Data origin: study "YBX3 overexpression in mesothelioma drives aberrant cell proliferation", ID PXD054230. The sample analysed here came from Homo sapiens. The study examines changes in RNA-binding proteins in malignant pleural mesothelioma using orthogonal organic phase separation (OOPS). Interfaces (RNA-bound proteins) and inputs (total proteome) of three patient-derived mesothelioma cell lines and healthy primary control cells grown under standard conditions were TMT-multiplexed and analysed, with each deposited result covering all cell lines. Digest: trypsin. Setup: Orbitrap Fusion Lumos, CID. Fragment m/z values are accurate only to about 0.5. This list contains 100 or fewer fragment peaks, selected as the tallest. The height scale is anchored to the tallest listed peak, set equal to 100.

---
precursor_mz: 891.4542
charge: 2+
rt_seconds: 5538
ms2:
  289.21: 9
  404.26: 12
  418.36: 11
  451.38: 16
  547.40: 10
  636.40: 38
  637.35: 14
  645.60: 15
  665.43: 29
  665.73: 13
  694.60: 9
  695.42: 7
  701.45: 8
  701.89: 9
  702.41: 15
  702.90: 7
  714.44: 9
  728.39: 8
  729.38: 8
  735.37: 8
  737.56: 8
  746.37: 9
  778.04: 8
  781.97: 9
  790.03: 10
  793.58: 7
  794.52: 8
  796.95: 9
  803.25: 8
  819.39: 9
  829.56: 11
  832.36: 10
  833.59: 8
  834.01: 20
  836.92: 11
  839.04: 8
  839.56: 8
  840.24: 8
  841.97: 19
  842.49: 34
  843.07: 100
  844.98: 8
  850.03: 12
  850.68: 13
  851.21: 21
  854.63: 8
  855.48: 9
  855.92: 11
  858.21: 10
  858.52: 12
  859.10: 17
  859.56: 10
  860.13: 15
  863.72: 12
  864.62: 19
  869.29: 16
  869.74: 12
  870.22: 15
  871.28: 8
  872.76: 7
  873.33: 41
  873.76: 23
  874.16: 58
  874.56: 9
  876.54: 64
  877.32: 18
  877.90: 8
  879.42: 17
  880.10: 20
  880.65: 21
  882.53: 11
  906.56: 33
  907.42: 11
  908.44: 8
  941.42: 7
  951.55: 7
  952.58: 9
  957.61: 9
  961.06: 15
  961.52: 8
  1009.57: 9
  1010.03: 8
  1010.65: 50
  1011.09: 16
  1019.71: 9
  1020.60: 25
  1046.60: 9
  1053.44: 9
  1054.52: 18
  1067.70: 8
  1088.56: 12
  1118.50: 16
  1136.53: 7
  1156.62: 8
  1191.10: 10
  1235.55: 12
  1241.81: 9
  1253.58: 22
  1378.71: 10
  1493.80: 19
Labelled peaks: y7 = 876.54, b5 = 906.56, b10 = 1493.80, y3 = 404.26, y9 = 1088.56, y10 = 1235.55, b5 isotope = 907.42, b1 = 418.36, p-H2O++ = 882.53, b2 = 547.40, b9 = 1378.71, y2 = 289.21, b6 = 1053.44, b3 = 694.60, y6 = 729.38
Leading candidate: [TMTpro]-LEFPDFPIDDNR, probability 90%
Modifications: a TMTpro tag on the N-terminus | Formula: C75[13C]7H121N17[15N]2O25 | Monoisotopic mass: 1780.8957 Da | Mass error: -1.0 ppm | Explained intensity: 16% | Bonds covered: 7 of 11 | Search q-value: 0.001 | Source protein: Laminin subunit alpha-1 (LAMA1, P25391) | Location: 2189-2200 | Organism: Homo sapiens | Order not fixed by the main ion series: P4-D5, P7-D9, N11-R12